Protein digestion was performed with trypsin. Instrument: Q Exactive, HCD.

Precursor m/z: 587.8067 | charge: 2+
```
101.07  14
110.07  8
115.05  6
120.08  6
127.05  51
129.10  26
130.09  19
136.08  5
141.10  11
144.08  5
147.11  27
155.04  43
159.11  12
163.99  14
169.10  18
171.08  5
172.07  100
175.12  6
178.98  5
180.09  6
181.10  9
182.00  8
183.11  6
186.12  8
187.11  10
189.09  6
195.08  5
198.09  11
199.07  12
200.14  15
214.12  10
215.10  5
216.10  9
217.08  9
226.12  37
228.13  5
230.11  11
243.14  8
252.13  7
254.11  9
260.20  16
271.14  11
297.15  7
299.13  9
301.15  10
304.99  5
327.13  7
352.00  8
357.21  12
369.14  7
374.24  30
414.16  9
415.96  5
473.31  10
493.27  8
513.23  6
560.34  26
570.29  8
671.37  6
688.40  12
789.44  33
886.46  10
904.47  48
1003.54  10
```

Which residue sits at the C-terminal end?
Lysine, i.e. K.

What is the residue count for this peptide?
The peptide is 11 residues long.

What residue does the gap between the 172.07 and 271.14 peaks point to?
Peak-to-peak difference 99.07; matches valine (V), residue mass 99.07.

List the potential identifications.
GNVDTQSVNLK (0.99)

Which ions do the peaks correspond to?
Q immonium at 101.07, y1-H2O at 129.10, y1-NH3 at 130.09, a2 at 144.08, y1 at 147.11, b2-NH3 at 155.04, internal SV-CO at 159.11, internal SV-H2O at 169.10, b2 at 172.07, internal NV-CO at 186.12, internal SV at 187.11, internal DT-CO at 189.09, internal QS-H2O at 198.09, internal DT-H2O at 199.07, internal NL-CO at 200.14, internal NV at 214.12, internal VD at 215.10, internal QS at 216.10, internal DT at 217.08, internal NL at 228.13, internal TQ at 230.11, a3 at 243.14, b3-NH3 at 254.11, y2 at 260.20, b3 at 271.14, internal SVN at 301.15, y3-NH3 at 357.21, b4-NH3 at 369.14, y3 at 374.24, y4 at 473.31, y9-H2O(2+) at 493.27, y5 at 560.34, y6-NH3 at 671.37, y6 at 688.40, y7 at 789.44, y8-H2O at 886.46, y8 at 904.47, y9 at 1003.54

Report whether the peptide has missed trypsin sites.
None.

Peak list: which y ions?
y1, y2, y3, y4, y5, y6, y7, y8 and y9.

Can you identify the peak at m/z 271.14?
At m/z 271.14: b3, corresponding to the first 3 residues (GNV), charge 1+.

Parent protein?
Bm6238 (Bm6238, A0A0K0JMB2), residues 407 to 417.